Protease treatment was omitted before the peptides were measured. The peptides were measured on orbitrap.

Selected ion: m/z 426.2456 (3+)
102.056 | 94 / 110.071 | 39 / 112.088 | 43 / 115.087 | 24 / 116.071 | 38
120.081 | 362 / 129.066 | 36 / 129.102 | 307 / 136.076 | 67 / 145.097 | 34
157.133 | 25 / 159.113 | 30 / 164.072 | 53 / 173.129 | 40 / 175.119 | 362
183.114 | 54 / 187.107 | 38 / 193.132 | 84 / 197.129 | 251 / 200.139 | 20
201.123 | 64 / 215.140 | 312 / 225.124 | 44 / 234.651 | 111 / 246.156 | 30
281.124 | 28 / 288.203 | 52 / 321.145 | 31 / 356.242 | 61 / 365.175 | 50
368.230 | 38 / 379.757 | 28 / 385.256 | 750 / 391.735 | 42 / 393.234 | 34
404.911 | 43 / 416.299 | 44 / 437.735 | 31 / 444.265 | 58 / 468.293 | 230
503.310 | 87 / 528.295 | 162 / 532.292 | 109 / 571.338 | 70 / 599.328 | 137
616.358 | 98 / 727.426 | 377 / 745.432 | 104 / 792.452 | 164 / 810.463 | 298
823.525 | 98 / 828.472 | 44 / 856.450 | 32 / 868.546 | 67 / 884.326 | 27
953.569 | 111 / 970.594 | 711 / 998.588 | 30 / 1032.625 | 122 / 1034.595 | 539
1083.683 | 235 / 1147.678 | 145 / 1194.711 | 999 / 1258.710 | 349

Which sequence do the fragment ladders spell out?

The uncharged mass of the precursor at m/z 426.2456 (3+) is 1275.715 Da.

In the y series, reading runs from the C-terminus and begins at water plus a proton (19.018):
y1 175.119: +156.101 = R
y2 288.203: +113.084 = L/I
y3 385.256: +97.053 = P
y4 532.292: +147.036 = M(+15.99)
y(n) 1034.595: +502.303 = residues not identified by this step
y(n) 1147.678: +113.083 = L/I
How far from the last y ion to MH+? 129.04 = E

Sequence with mass gaps: EL(502.303 Da)M(ox)PLR. Mass does not tell L from I, so L stands for either.

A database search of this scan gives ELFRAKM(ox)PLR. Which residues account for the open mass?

- FRAK: calculated 502.302, observed 502.303
Peptide mass: 1275.712 Da (calculated).

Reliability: 99%
Labelled peaks: 175.119: y1; 288.203: y2; 385.256: y3; 193.132: y3²⁺; 532.292: y4; 444.265: y7²⁺; 1034.595: y8; 1147.678: y9; 745.432: b6; 368.230: y3-NH3; 468.293: y4-CH4SO; 823.525: y7-CH4SO; 970.594: y8-CH4SO; 1083.683: y9-CH4SO; 225.124: b2-H2O; 528.295: b4-H2O; 599.328: b5-H2O; 727.426: b6-H2O; 828.472: b7-CH4SO; 437.735: b7-H2O²⁺; 102.056: a1; 215.140: a2; 404.911: precursor-CH4SO³⁺; 200.139: int AK; 356.242: int RAK; 503.310: int FRAK; 112.088: R-NH3 immonium; 120.081: F immonium